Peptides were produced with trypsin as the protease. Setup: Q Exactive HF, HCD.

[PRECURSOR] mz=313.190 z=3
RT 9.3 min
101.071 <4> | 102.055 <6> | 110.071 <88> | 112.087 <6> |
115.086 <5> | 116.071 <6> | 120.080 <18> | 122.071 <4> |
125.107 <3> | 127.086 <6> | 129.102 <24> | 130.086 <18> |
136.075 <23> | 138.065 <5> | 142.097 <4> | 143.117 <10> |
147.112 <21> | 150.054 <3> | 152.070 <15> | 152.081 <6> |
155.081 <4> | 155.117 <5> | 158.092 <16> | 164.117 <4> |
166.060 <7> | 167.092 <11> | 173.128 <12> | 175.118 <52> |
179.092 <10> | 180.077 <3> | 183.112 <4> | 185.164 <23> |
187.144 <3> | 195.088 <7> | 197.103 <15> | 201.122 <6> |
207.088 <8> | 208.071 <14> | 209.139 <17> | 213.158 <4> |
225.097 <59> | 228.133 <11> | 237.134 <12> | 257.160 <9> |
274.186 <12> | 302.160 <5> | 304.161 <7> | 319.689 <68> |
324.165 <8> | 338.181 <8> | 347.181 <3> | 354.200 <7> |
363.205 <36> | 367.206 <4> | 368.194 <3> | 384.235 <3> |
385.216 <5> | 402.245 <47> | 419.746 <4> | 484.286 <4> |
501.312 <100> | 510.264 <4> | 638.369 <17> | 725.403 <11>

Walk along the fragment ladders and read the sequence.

The neutral mass is 936.548 Da for the 3+ precursor at m/z 313.190.

y-ion series, C-terminus onward, starting at 19.018 (water plus a proton):
y1 175.118: +156.100 = R
y2 274.186: +99.068 = V
y3 402.245: +128.059 = Q
y4 501.312: +99.067 = V
y5 638.369: +137.057 = H
y6 725.403: +87.034 = S
Subtracting the last y ion from MH+: 212.15 = a gap that could be L/I + V

Partial sequence: (212.15 Da)SHVQVR.

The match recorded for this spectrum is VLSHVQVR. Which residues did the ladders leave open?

VL weighs 212.152, for the gap of 212.15.
Its calculated mass is 936.550 Da, and the precursor gives 936.548.

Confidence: firm
Peak assignments:
y1	175.12
y2	274.19
y3	402.25
y4	501.31
y5	638.37
y5++	319.69
y6	725.40
y6++	363.21
y7++	419.75
b2	213.16
y1-NH3	158.09
y2-NH3	257.16
y3-H2O	384.24
y3-NH3	385.22
y4-NH3	484.29
y6-H2O++	354.20
a2	185.16
internal LS-CO	173.13
internal LS-H2O	183.11
internal SH-CO	197.10
internal LS	201.12
internal SH-H2O	207.09
internal HV-CO	209.14
internal SH	225.10
internal VQ	228.13
internal HV	237.13
internal SHV	324.17
internal LSH	338.18
Imm-Q	101.07
Imm-H	110.07
Imm-R-NH3	112.09